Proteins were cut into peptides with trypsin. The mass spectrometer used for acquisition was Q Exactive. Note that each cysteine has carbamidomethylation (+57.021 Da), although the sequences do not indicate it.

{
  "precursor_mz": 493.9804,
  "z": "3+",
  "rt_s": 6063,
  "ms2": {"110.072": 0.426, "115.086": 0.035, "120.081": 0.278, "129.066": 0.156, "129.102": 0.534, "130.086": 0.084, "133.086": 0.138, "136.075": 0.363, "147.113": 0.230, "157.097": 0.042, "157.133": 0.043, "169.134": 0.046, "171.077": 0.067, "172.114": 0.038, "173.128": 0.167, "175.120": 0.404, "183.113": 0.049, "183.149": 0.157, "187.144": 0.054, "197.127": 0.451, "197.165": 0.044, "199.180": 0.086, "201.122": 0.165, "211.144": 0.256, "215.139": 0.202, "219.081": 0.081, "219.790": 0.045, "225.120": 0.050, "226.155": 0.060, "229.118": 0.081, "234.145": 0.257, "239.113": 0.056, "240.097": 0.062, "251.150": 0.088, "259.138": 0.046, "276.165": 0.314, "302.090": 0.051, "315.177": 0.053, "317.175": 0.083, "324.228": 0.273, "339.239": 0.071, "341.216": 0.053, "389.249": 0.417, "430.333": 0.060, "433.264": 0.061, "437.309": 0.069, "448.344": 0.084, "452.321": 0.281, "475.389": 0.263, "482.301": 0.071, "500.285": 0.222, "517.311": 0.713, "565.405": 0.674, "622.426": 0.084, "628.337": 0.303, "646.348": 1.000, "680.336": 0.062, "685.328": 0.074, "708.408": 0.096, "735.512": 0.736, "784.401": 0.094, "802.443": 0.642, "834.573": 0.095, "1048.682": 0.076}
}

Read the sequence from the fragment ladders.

For the precursor at m/z 493.9804 in charge state 3+, the neutral mass is 1478.919 Da.

Start at 19.018 (water plus a proton) and follow the y series from the C-terminus:
y1 175.120: +156.102 = R
y2 276.165: +101.045 = T
y3 389.249: +113.084 = L/I
y4 517.311: +128.062 = Q
y5 646.348: +129.037 = E
y? 802.443: +156.095 = possibly R, or G + V (order not shown)
From the final y ion to the full peptide (MH+): 677.48 = a stretch of undetermined residues

b series | from N-terminus | start H+ (1.007):
b2 226.155: +225.148 = possibly K + P (order not shown)
b3 339.239: +113.084 = L/I
b4 452.321: +113.082 = L/I
b5 565.405: +113.084 = L/I
b7 735.512: +170.107 = possibly A + V, or G + L/I (order not shown)
b8 834.573: +99.061 = V

Given the precursor mass, the b ion at 565.405 and the y ion at 802.443 break bonds that are 113.09 apart: L/I
Given the precursor mass, the b ion at 735.512 and the y ion at 802.443 break bonds that are 57.02 apart: G

Putting the steps together: [gap 225.148]LLLLGVEQLTR. This is not a full sequence. Each L may be isoleucine.

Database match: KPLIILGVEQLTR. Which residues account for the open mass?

The gap of 225.148 is KP, calculated 225.148.
Peptide mass: 1478.918 Da (calculated).

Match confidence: 0.99
Fragment annotation: 175.120 [y1+], 276.165 [y2+], 389.249 [y3+], 517.311 [y4+], 646.348 [y5+], 802.443 [y7+], 226.155 [b2+], 339.239 [b3+], 452.321 [b4+], 565.405 [b5+], 735.512 [b7+], 834.573 [b8+], 259.138 [y2-NH3+], 500.285 [y4-NH3+], 628.337 [y5-H2O+], 129.102 [int. GV-CO], 157.097 [int. GV], 183.149 [int. PL-CO], 187.144 [int. LT-CO], 197.127 [int. LT-H2O], 201.122 [int. VE-CO], 211.144 [int. PL], 215.139 [int. LT], 229.118 [int. VE], 324.228 [int. PLI], 437.309 [int. PLII]